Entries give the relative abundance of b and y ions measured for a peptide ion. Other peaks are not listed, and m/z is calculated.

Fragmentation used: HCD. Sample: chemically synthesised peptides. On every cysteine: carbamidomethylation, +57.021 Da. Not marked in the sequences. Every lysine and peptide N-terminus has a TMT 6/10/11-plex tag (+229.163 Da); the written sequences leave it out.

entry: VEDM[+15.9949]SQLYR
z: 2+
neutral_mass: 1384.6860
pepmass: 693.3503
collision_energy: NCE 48
peakList:
- [807.376, 10, "b5"]
- [720.344, 40, "b4"]
- [666.357, 170, "y5"]
- [579.325, 280, "y4"]
- [573.308, 839, "b3"]
- [458.281, 380, "b2"]
- [451.266, 90, "y3"]
- [338.182, 170, "y2"]
- [329.239, 559, "b1"]
- [175.119, 999, "y1"]

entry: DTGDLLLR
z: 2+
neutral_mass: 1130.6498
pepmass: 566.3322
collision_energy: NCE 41
peakList:
- [844.461, 210, "b6"]
- [787.467, 300, "y7"]
- [731.377, 490, "b5"]
- [686.420, 40, "y6"]
- [629.398, 10, "y5"]
- [618.293, 999, "b4"]
- [514.371, 460, "y4"]
- [503.266, 60, "b3"]
- [446.245, 30, "b2"]
- [401.287, 40, "y3"]
- [345.197, 140, "b1"]
- [288.203, 60, "y2"]
- [175.119, 549, "y1"]

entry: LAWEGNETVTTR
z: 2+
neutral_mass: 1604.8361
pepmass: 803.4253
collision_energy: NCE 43
peakList:
- [1431.732, 30, "b11"]
- [1263.596, 120, "y11"]
- [1229.636, 10, "b9"]
- [1192.559, 80, "y10"]
- [1130.568, 50, "b8"]
- [1029.520, 100, "b7"]
- [1006.480, 70, "y9"]
- [900.478, 130, "b6"]
- [877.437, 200, "y8"]
- [820.416, 20, "y7"]
- [786.435, 130, "b5"]
- [729.413, 190, "b4"]
- [706.373, 40, "y6"]
- [600.371, 240, "b3"]
- [577.330, 210, "y5"]
- [476.283, 80, "y4"]
- [414.291, 779, "b2"]
- [377.214, 130, "y3"]
- [343.254, 999, "b1"]
- [276.167, 170, "y2"]
- [175.119, 619, "y1"]

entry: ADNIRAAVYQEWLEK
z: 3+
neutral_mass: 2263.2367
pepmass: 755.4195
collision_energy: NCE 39
peakList:
- [1465.789, 30, "y10"]
- [1460.770, 80, "b11"]
- [1331.727, 30, "b10"]
- [1224.646, 90, "y7"]
- [1203.668, 50, "b9"]
- [1061.583, 90, "y6"]
- [1040.605, 80, "b8"]
- [982.526, 70, "y14^2"]
- [944.991, 130, "b14^2"]
- [941.537, 40, "b7"]
- [933.524, 260, "y5"]
- [925.012, 270, "y13^2"]
- [880.470, 190, "b13^2"]
- [823.928, 350, "b12^2"]
- [811.449, 40, "y11^2"]
- [804.482, 569, "y4"]
- [799.462, 30, "b5"]
- [730.888, 959, "b11^2"]
- [666.367, 430, "b10^2"]
- [662.361, 30, "y8^2"]
- [643.361, 130, "b4"]
- [618.402, 769, "y3"]
- [602.338, 190, "b9^2"]
- [530.277, 270, "b3"]
- [520.806, 260, "b8^2"]
- [505.318, 889, "y2"]
- [471.272, 170, "b7^2"]
- [435.753, 70, "b6^2"]
- [416.234, 549, "b2"]
- [400.235, 270, "b5^2"]
- [376.276, 999, "y1"]
- [301.207, 130, "b1"]
- [253.163, 20, "y2^2"]

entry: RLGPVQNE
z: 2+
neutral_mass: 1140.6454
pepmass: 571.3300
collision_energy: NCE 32
peakList:
- [880.557, 260, "b6"]
- [756.389, 50, "y7"]
- [752.498, 230, "b5"]
- [653.430, 30, "b4"]
- [643.305, 80, "y6"]
- [586.283, 90, "y5"]
- [556.377, 110, "b3"]
- [499.355, 70, "b2"]
- [497.803, 999, "b7^2"]
- [440.782, 799, "b6^2"]
- [390.162, 140, "y3"]
- [386.271, 160, "b1"]
- [376.753, 210, "b5^2"]
- [327.218, 40, "b4^2"]
- [262.103, 380, "y2"]
- [148.060, 110, "y1"]

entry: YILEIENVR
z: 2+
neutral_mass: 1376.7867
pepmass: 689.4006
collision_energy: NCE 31
peakList:
- [1203.682, 260, "b8"]
- [1104.614, 450, "b7"]
- [990.571, 689, "b6"]
- [985.568, 769, "y8"]
- [872.484, 639, "y7"]
- [861.528, 410, "b5"]
- [759.400, 270, "y6"]
- [748.444, 999, "b4"]
- [630.357, 539, "y5"]
- [619.402, 380, "b3"]
- [517.273, 90, "y4"]
- [506.318, 529, "b2"]
- [393.234, 799, "b1"]
- [388.230, 470, "y3"]
- [274.187, 90, "y2"]
- [175.119, 599, "y1"]